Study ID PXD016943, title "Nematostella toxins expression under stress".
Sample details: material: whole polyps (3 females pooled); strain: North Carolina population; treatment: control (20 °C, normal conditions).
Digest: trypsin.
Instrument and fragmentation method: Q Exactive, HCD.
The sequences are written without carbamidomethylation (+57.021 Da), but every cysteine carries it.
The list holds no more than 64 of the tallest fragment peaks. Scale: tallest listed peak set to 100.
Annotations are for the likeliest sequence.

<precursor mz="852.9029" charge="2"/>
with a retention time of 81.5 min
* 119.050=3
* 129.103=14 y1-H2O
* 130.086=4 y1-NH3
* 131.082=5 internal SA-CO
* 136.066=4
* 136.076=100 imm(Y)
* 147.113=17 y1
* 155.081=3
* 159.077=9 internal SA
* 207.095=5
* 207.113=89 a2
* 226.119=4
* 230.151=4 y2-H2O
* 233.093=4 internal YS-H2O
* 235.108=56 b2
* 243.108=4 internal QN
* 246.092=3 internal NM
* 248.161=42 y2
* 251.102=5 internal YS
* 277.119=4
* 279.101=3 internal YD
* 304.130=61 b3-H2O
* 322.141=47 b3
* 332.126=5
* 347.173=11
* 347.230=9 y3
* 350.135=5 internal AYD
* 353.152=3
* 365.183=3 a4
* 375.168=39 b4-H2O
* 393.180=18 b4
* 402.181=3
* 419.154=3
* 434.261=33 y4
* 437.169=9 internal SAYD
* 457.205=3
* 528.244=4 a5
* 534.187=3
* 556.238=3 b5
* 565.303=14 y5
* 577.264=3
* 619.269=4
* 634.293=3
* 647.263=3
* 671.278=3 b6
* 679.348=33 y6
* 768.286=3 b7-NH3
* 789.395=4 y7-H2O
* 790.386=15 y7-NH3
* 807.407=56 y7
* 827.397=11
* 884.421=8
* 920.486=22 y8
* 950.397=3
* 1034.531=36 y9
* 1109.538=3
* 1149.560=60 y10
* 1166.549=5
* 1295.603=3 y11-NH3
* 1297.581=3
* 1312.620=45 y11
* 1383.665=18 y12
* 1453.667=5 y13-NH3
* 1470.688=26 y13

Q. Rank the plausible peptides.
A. AYSAYDNIQNMSVTK [99%]

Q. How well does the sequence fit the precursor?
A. The calculated value is m/z 852.8985, and the resulting error is +5.1 ppm.

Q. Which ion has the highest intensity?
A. m/z 136.076 is assigned as imm(Y), that is, the immonium ion of tyrosine.

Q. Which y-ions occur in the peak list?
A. y1, y2, y3, y4, y5, y6, y7, y8, y9, y10, y11, y12 and y13.